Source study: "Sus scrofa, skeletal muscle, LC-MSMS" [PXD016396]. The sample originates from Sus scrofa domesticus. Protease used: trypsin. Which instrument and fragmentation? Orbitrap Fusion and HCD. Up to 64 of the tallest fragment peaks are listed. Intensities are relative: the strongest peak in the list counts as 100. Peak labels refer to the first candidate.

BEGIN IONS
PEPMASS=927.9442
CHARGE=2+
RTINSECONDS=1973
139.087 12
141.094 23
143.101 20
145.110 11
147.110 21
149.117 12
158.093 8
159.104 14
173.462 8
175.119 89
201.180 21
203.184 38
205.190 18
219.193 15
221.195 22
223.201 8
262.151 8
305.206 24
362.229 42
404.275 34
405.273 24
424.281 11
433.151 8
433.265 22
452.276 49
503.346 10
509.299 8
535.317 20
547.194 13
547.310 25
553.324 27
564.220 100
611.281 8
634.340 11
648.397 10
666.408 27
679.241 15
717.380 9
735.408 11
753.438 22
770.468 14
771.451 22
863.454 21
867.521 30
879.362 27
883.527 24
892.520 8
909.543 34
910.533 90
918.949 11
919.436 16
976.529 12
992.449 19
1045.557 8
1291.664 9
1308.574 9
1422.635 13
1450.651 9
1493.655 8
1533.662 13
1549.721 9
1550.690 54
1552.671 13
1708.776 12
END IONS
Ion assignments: 175.119 [y1 +R], 564.220 [y4 +NC(cam)D], 679.241 [y5 +D], 879.362 [y7 +SI], 992.449 [y8 +L], 611.281 [y10^2 +TQ], 1308.574 [y11 +S], 1422.635 [y12 +N], 1493.655 [y13 +A], 362.229 [b1 +(itraq8)-G], 433.265 [b2 +A], 547.310 [b3 +N], 634.340 [b4 +S], 735.408 [b5 +T], 863.454 [b6 +Q], 976.529 [b7 +L], 1291.664 [b10 +SID], 158.093 [y1-17], 433.151 [y3-17], 547.194 [y4-17], 717.380 [b5-18], 1045.557 [b8-18], 405.273 [a2], 918.949 [parent-18^2], 919.436 [parent-17^2]
Top hit: (itraq8)-GANSTQLSIDNC(cam)DR
Conf.: 99%
Elemental formula: C66[13C]7H123N24[15N]O29S | Monoisotopic mass: 1853.8844 Da | Precursor error: -5.7 ppm | Share of listed intensity explained: 39% | Bonds covered: 10 of 13 | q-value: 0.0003 | Precursor neutral mass: 1853.874 Da